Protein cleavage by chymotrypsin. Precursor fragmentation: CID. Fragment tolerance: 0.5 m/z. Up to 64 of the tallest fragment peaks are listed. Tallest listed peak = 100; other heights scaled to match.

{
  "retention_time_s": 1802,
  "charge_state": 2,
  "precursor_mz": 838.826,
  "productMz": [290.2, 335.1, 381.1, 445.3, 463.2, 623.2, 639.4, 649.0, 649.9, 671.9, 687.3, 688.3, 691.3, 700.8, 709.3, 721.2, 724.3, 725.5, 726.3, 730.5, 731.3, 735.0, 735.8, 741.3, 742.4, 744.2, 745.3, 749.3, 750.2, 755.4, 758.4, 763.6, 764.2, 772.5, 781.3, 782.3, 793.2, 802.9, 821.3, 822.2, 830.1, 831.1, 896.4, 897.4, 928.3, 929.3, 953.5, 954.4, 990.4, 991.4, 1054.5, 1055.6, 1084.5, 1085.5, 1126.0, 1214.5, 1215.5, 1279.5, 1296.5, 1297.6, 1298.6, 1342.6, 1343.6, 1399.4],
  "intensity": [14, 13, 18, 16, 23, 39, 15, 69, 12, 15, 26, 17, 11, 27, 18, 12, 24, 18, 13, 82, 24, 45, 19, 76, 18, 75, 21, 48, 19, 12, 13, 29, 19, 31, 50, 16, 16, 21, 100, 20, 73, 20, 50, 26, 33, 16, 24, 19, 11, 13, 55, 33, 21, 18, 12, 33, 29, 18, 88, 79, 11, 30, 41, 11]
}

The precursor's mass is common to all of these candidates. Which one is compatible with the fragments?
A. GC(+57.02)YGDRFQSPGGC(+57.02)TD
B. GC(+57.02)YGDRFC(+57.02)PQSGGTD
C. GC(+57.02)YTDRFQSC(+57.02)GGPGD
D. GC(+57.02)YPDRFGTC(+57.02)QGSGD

Candidate D: GC(+57.02)YPDRFGTC(+57.02)QGSGD. b and y ions matched in the spectrum: 7 for A, 7 for B, 6 for C and 22 for D.

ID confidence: very strong
Fragment assignments: y4 = 335.1 | y5 = 463.2 | y6 = 623.2 | y7 = 724.3 | y8 = 781.3 | y9 = 928.3 | y10 = 1084.5 | y12 = 1296.5 | y12++ = 649.0 | y13++ = 730.5 | b3 = 381.1 | b6 = 749.3 | b7 = 896.4 | b8 = 953.5 | b9 = 1054.5 | b10 = 1214.5 | b11 = 1342.6 | b11++ = 671.9 | b14++ = 772.5 | y5-H2O = 445.3 | y8-NH3 = 764.2 | precursor-H2O++ = 830.1 | b6 iso1 = 750.2 | y8 iso1 = 782.3 | b7 iso1 = 897.4 | y9 iso1 = 929.3 | b8 iso1 = 954.4 | b9 iso1 = 1055.6 | y10 iso1 = 1085.5 | b10 iso1 = 1215.5 | y12 iso1 = 1297.6